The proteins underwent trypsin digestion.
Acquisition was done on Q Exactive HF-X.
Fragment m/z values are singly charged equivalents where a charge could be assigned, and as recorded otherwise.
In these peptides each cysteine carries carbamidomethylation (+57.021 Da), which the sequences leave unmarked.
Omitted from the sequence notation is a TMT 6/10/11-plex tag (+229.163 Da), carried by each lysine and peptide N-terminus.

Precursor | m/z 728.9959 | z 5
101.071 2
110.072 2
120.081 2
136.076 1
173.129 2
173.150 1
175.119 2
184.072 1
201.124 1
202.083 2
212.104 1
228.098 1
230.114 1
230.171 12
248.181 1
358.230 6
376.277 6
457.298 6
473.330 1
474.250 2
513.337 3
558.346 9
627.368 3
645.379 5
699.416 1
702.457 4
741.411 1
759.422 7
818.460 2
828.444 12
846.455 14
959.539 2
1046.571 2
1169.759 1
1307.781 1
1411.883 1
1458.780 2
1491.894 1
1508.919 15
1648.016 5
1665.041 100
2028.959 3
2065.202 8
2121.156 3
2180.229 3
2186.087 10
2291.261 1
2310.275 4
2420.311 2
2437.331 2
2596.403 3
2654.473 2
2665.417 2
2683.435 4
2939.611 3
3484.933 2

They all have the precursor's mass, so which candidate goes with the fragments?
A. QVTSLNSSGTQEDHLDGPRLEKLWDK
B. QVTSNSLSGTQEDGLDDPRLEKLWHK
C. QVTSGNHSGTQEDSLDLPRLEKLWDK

The answer is QVTSNSLSGTQEDGLDDPRLEKLWHK, option B.

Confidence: near certain
Marked peaks: 376.277 y1, 513.337 y2, 699.416 y3, 1169.759 y5, 1411.883 y7, 1665.041 y9, 2065.202 y13, 2180.229 y14, 2437.331 y16, 358.230 b1, 457.298 b2, 558.346 b3, 645.379 b4, 759.422 b5, 846.455 b6, 959.539 b7, 1046.571 b8, 1648.016 y9-17, 2291.261 y15-18, 2420.311 y16-17, 2665.417 y19-17, 627.368 b4-18, 741.411 b5-18, 828.444 b6-18, 818.460 a6, 173.129 VT-28 internal, 184.072 SN-18 internal, 201.124 VT internal, 202.083 SN internal, 212.104 TQ-18 internal, 230.114 TQ internal, 101.071 immonium Q, 110.072 immonium H, 230.171 tag ion